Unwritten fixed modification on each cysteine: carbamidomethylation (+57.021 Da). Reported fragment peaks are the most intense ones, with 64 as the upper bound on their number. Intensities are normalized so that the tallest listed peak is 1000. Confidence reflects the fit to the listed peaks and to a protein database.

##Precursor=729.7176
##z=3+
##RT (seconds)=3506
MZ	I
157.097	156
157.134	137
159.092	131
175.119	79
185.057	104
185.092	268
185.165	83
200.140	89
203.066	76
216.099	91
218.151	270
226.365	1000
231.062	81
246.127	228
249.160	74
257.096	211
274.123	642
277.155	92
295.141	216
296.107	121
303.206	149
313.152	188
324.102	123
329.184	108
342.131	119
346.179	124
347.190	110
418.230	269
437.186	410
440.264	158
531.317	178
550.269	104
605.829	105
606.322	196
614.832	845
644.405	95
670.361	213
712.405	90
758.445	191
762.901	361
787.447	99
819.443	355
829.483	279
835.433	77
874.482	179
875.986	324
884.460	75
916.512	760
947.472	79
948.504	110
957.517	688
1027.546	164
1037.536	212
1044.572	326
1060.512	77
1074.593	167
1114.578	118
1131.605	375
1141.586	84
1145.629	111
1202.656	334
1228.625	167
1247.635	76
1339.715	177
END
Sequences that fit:
1. LCYLIGQHGASLSSFLHGVK	high
Modified residues: only the fixed ones
Calculated mass: 2186.1306 Da
Intensity explained: 38%
Taxon: Homo sapiens
Peak labels: y18++ (957.517); b2+ (274.123); b3+ (437.186); y15++ (762.901); y16++ (819.443); y12+ (1202.656); y17++ (875.986); a2+ (246.127); y13++ (670.361); y19++ (1037.536); y8+ (874.482); y13+ (1339.715); y10+ (1074.593); y4+ (440.264); y3+ (303.206); y11+ (1145.629); y18-H2O++ (948.504); int GASL (329.184); b4+ (550.269); y7+ (787.447); int GAS (216.099)

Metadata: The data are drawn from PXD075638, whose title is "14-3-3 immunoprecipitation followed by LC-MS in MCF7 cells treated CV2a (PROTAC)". This sample is of Homo sapiens origin. The study tests whether a molecular glue-based PROTAC (CV2a), linking a 14-3-3/ERα stabilizer to a VHL ligand, stabilizes the 14-3-3/ERα complex in cells. MCF7 cells were treated with vehicle (DMSO) or 10 µM CV2a for 6 or 24 h, and endogenous 14-3-3 was immunoprecipitated and its interactors were profiled by label-free LC-MS/MS. The sample: strain: MCF7; material: cells; extract: pan-14-3-3 immunoprecipitation. Enzymatic digestion was performed using trypsin. Mass spectrometer: Orbitrap Exploris 480. Fragmentation method: HCD.